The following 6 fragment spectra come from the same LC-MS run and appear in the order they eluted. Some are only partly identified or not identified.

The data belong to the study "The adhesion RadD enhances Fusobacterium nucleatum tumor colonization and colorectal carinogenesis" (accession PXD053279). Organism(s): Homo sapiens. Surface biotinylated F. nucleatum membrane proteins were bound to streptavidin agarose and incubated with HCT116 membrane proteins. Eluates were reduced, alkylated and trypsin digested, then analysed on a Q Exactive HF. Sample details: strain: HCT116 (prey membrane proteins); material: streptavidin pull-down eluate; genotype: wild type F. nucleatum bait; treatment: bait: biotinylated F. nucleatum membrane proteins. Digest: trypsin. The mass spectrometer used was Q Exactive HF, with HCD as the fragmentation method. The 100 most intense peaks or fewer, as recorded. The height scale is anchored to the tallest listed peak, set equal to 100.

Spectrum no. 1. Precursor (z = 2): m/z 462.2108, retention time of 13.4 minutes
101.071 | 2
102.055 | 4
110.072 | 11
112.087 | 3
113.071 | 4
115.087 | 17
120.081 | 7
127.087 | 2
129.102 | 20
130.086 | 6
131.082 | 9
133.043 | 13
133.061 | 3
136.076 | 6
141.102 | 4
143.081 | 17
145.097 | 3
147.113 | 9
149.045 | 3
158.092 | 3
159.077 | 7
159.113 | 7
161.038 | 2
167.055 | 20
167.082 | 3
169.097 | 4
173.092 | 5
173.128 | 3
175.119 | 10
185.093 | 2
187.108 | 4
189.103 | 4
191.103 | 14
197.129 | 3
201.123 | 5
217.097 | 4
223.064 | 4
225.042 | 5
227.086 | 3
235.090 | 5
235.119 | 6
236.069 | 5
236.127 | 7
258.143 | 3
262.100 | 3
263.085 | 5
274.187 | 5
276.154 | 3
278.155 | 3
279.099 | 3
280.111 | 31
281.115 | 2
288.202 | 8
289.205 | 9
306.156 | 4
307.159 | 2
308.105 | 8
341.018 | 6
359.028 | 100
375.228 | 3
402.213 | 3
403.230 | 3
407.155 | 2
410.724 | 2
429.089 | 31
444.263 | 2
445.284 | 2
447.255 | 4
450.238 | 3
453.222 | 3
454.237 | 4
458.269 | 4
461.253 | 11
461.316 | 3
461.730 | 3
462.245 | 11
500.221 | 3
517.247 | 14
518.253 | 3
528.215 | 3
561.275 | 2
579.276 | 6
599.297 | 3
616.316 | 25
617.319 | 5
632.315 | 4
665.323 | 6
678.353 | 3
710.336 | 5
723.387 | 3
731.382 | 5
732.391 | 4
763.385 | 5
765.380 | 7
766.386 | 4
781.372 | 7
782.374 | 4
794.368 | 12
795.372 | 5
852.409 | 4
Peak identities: 175.119 y1 | 517.247 y4 | 616.316 y5 | 763.385 y6 | 308.105 b2 | 158.092 y1-17 | 500.221 y4-17 | 133.043 a1 | 280.111 a2 | 112.087 imm(R-17) | 120.081 imm(F) | 281.115 a2 13C | 518.253 y4 13C | 617.319 y5 13C
Assignment: C[+57.0215]FVNNNR (0.65)

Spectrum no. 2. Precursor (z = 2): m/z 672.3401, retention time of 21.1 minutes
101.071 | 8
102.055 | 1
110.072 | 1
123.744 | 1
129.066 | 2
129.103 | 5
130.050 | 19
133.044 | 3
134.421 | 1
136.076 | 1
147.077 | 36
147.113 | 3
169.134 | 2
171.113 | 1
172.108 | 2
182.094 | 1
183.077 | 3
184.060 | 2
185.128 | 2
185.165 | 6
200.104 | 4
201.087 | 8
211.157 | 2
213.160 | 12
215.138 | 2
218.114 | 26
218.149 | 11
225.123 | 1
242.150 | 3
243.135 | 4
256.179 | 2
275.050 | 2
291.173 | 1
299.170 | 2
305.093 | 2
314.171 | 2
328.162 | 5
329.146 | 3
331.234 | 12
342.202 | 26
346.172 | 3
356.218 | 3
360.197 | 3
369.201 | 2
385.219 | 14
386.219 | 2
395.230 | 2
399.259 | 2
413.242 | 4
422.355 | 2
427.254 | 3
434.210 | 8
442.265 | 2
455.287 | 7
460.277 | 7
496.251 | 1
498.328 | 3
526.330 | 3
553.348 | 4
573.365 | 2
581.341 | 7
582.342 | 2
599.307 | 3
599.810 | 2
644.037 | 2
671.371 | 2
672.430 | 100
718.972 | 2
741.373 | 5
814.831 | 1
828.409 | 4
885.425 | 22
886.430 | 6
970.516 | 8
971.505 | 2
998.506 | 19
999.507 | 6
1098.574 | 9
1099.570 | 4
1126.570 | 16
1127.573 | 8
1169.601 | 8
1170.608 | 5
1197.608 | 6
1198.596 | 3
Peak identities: 147.077 y1 | 218.114 y2 | 346.172 y3 | 256.179 b2 | 385.219 b3 | 581.341 b5 | 741.373 b6 | 828.409 b7 | 885.425 b8 | 998.506 b9 | 1126.570 b10 | 1197.608 b11 | 599.307 b11^2 | 129.066 y1-18 | 130.050 y1-17 | 200.104 y2-18 | 201.087 y2-17 | 328.162 y3-18 | 329.146 y3-17 | 434.210 b8-18^2 | 553.348 a5 | 970.516 a9 | 1098.574 a10 | 171.113 GL internal | 242.150 LQ internal | 299.170 GLQ internal | 305.093 C[+57.0215]SG internal | 101.071 imm(Q) | 102.055 imm(E) | 133.044 imm(C(cam)) | 386.219 b3 13C | 582.342 b5 13C | 599.810 b11^2 13C | 886.430 b8 13C | 999.507 b9 13C | 1099.570 a10 13C | 1127.573 b10 13C
Assignment: RVEPVC[+57.0215]SGLQAQ (0.99)
Source protein: MICOS complex subunit MIC25 (CHCHD6, Q9BRQ6) | Order not shown by the fragments: R1-V2, P4-V5

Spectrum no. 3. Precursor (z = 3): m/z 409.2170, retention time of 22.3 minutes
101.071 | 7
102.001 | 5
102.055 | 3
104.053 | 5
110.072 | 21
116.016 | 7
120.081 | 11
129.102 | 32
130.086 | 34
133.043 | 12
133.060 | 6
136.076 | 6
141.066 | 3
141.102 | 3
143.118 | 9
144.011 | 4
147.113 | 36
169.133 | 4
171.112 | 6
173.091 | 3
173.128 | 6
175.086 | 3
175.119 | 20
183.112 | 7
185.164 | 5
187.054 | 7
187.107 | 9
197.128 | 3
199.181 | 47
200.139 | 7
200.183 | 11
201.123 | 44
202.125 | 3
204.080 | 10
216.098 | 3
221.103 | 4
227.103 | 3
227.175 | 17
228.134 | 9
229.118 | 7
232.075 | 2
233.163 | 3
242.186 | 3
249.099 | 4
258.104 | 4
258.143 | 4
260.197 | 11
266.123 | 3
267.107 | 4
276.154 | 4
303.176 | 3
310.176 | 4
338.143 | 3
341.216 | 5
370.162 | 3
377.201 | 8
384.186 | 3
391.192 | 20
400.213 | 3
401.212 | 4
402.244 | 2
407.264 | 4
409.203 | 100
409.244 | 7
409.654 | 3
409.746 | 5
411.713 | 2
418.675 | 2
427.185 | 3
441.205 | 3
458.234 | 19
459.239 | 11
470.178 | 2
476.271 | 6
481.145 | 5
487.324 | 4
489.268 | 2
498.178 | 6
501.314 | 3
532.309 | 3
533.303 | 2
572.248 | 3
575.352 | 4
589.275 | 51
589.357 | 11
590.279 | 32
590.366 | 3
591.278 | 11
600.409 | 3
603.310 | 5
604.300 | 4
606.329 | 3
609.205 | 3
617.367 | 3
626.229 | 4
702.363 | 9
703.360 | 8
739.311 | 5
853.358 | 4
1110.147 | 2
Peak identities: 147.113 y1 | 260.197 y2 | 487.324 y4 | 600.409 y5 | 533.303 y9^2 | 232.075 b2 | 498.178 b4 | 626.229 b5 | 739.311 b6 | 370.162 b6^2 | 853.358 b7 | 427.185 b7^2 | 129.102 y1-18 | 130.086 y1-17 | 242.186 y2-18 | 489.268 y8-17^2 | 609.205 b5-17 | 418.675 b7-17^2 | 133.043 a1 | 204.080 a2 | 338.143 AEH internal | 341.216 INL internal | 101.071 imm(Q) | 102.055 imm(E) | 110.072 imm(H)
Assignment: C[+57.0215]AEHQINLIK (0.99)
Source protein: Small ribosomal subunit protein eS12 (RPS12, P25398) | Order not shown by the fragments: E3-H4

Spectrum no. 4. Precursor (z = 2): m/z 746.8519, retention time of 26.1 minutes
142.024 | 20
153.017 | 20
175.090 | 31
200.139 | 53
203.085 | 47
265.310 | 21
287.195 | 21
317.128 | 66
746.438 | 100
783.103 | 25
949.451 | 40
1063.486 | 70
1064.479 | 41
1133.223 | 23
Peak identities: 949.451 y9 | 1063.486 y10 | 203.085 b2 | 317.128 b3 | 175.090 a2
Assignment: AMNINGGNTLAC[+57.0215]TR (0.90)
Source protein: Succinate dehydrogenase [ubiquinone] iron-sulfur subunit, mitochondrial (SDHB, P21912) | Order not shown by the fragments: A1-M2, G6-R14

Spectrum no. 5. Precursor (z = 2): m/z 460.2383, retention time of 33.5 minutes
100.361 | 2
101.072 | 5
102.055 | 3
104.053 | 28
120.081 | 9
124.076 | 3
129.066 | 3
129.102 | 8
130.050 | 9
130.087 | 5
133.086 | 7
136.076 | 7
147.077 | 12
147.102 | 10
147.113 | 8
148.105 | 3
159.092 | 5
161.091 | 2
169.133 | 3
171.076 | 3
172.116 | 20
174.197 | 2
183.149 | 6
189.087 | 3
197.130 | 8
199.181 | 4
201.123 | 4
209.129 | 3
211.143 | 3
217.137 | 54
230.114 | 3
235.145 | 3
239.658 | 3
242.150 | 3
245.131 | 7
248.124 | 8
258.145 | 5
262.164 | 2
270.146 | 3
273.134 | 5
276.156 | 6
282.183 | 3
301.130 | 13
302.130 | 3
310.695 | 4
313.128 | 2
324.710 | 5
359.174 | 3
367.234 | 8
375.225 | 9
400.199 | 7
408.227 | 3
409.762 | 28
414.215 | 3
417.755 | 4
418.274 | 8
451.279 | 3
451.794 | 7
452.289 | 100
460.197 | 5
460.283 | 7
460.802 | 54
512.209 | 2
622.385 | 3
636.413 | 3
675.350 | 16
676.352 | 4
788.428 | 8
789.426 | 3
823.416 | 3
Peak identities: 147.113 y1 | 276.156 y2 | 375.225 y3 | 675.350 y5 | 788.428 y6 | 245.131 b2 | 359.174 b3 | 129.102 y1-18 | 130.087 y1-17 | 258.145 y2-18 | 217.137 a2 | 400.199 NWV internal | 414.215 INW internal | 102.055 imm(E) | 104.053 imm(M) | 159.092 imm(W) | 676.352 y5 13C | 789.426 y6 13C
Assignment: MINWVEK (0.99)
Source protein: ATP synthase peripheral stalk subunit b, mitochondrial (ATP5PB, P24539) | Order not shown by the fragments: none

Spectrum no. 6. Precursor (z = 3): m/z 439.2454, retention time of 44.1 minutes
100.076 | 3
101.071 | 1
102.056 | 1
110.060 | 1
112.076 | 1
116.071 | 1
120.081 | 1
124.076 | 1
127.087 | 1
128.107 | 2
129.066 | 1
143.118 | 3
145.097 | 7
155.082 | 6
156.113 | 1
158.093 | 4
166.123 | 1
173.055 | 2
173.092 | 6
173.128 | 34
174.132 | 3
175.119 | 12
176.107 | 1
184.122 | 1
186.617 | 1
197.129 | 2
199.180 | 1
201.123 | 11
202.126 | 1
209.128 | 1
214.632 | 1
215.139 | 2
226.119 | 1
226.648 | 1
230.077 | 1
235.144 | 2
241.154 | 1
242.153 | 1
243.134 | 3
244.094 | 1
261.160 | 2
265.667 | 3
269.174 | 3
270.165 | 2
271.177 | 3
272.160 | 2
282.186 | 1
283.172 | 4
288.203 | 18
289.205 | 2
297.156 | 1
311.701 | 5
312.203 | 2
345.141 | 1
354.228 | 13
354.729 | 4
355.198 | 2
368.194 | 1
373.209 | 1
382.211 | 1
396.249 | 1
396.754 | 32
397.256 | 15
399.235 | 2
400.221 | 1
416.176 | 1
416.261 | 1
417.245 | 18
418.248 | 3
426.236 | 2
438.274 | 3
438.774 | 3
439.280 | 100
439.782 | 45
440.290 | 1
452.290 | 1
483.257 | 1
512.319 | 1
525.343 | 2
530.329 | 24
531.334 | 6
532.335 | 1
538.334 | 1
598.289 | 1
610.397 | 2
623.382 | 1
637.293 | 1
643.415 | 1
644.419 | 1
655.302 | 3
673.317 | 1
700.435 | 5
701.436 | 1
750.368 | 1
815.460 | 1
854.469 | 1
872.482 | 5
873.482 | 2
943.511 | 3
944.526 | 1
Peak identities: 175.119 y1 | 288.203 y2 | 417.245 y3 | 209.128 y3^2 | 530.329 y4 | 265.667 y4^2 | 643.415 y5 | 700.435 y6 | 815.460 y7 | 872.482 y8 | 943.511 y9 | 201.123 b2 | 272.160 b3 | 373.209 b4 | 673.317 b8 | 158.093 y1-17 | 271.177 y2-17 | 399.235 y3-18 | 400.221 y3-17 | 512.319 y4-18 | 854.469 y8-18 | 355.198 b4-18 | 426.236 b5-18 | 483.257 b6-18 | 598.289 b7-18 | 655.302 b8-18 | 173.128 a2 | 101.071 AG-28 internal | 129.066 AG internal | 145.097 AT-28 internal | 155.082 AT-18 internal | 173.055 GD internal | 173.092 AT internal | 215.139 IE-28 internal | 230.077 GDG internal | 243.134 IE internal | 244.094 AGD internal | 345.141 TAGD internal | 102.056 imm(E) | 174.132 a2 13C | 202.126 b2 13C | 289.205 y2 13C | 418.248 y3 13C | 531.334 y4 13C | 532.335 y4 13C2 | 701.436 y6 13C | 873.482 y8 13C
Assignment: SLATAGDGLIELR (0.99)
Source protein: Prohibitin 1 (PHB1, P35232) | Order not shown by the fragments: S1-L2